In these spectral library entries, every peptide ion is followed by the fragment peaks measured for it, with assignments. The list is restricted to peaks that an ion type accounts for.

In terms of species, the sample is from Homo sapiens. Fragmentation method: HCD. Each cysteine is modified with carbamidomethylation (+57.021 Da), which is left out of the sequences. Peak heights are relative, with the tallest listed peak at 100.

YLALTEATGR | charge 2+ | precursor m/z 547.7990
136.08 [55] "immonium Y"
157.13 [3] "internal LA-CO"
158.09 [1] "y1-NH3+"
175.12 [4] "y1+"
185.13 [3] "internal LA"
231.10 [3] "internal TE"
232.14 [3] "y2+"
249.16 [59] "a2+"
277.16 [40] "b2+"
302.14 [1] "internal TEA"
316.16 [1] "y3-NH3+"
333.19 [4] "y3+"
348.19 [21] "b3+"
400.72 [1] "y8-H2O++"
404.23 [12] "y4+"
515.26 [1] "y5-H2O+"
533.27 [14] "y5+"
634.32 [50] "y6+"
747.40 [31] "y7+"
800.44 [3] "y8-H2O+"
818.44 [100] "y8+"
931.52 [8] "y9+"
Assignment confidence: 0.99

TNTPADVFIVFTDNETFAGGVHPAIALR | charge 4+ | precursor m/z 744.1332
215.10 [5] "internal DV"
216.10 [44] "b2+"
219.15 [4] "internal VF-CO"
221.13 [7] "internal FT-CO"
247.15 [6] "internal VF"
249.12 [7] "internal FT"
261.16 [6] "internal FI"
284.12 [24] "internal PAD"
317.15 [11] "b3+"
383.19 [10] "internal PADV"
384.19 [5] "internal NTPA"
389.24 [6] "y7++"
495.80 [11] "y10++"
530.26 [11] "internal PADVF"
531.32 [13] "y11++"
604.85 [41] "y12++"
640.41 [100] "y6+"
643.35 [8] "internal PADVFI"
655.37 [34] "y13++"
681.32 [9] "b7-H2O+"
711.38 [7] "y14-NH3++"
719.90 [10] "y14++"
776.92 [25] "y15++"
777.48 [42] "y7+"
828.39 [13] "b8-H2O+"
829.38 [33] "b8-NH3+"
834.44 [32] "y16++"
846.40 [31] "b8+"
884.96 [31] "y17++"
933.56 [10] "y9+"
941.47 [26] "b9-H2O+"
949.48 [13] "y18-H2O++"
949.98 [20] "y18-NH3++"
958.48 [52] "y18++"
990.59 [52] "y10+"
1008.02 [9] "y19++"
1040.56 [9] "b10-H2O+"
1061.60 [38] "y11+"
1208.69 [23] "y12+"
1309.74 [9] "y13+"
Assignment confidence: 0.99

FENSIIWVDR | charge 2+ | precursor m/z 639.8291
120.08 [100] "immonium F"
159.09 [8] "immonium W"
173.13 [3] "internal SI-CO"
174.09 [3] "internal NS-CO"
175.12 [33] "y1+"
183.11 [3] "internal SI-H2O"
201.12 [6] "internal SI"
202.08 [7] "internal NS"
216.10 [6] "internal EN-CO"
226.08 [3] "internal EN-H2O"
244.09 [3] "internal EN"
249.12 [44] "a2+"
277.12 [30] "b2+"
290.14 [5] "y2+"
297.16 [4] "internal NSI-H2O"
315.17 [5] "internal NSI"
372.19 [4] "y3-NH3+"
389.21 [8] "y3+"
391.16 [4] "b3+"
460.18 [8] "b4-H2O+"
478.19 [3] "b4+"
558.26 [4] "y4-NH3+"
575.29 [30] "y4+"
688.38 [44] "y5+"
801.46 [16] "y6+"
888.49 [15] "y7+"
985.51 [5] "y8-NH3+"
1002.54 [33] "y8+"
1131.58 [5] "y9+"
Assignment confidence: 0.99

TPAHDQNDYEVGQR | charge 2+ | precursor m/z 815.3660
171.11 [13] "a2+"
175.12 [17] "y1+"
181.11 [3] "internal AH-CO"
199.11 [15] "b2+"
209.10 [11] "internal AH"
252.13 [9] "b3-H2O+"
253.09 [14] "internal HD"
270.15 [5] "b3+"
306.16 [3] "internal PAH"
324.13 [2] "internal AHD"
343.17 [2] "y3-NH3+"
360.20 [18] "y3+"
379.21 [13] "a4+"
389.19 [4] "b4-H2O+"
407.20 [17] "b4+"
421.18 [3] "internal PAHD"
459.27 [24] "y4+"
522.23 [18] "b5+"
588.31 [9] "y5+"
650.29 [5] "b6+"
672.29 [10] "y11-NH3++"
680.80 [100] "y11++"
707.80 [4] "y12-NH3++"
716.32 [28] "y12++"
751.37 [45] "y6+"
764.84 [53] "y13++"
806.36 [28] "prec-H2O++"
806.86 [31] "prec-NH3++"
866.41 [12] "y7+"
879.36 [9] "b8+"
980.44 [22] "y8+"
1091.48 [10] "y9-NH3+"
1108.50 [40] "y9+"
1171.47 [9] "b10+"
1206.49 [4] "y10-NH3+"
1223.53 [78] "y10+"
1270.54 [10] "b11+"
1360.59 [19] "y11+"
1431.64 [30] "y12+"
Assignment confidence: 0.99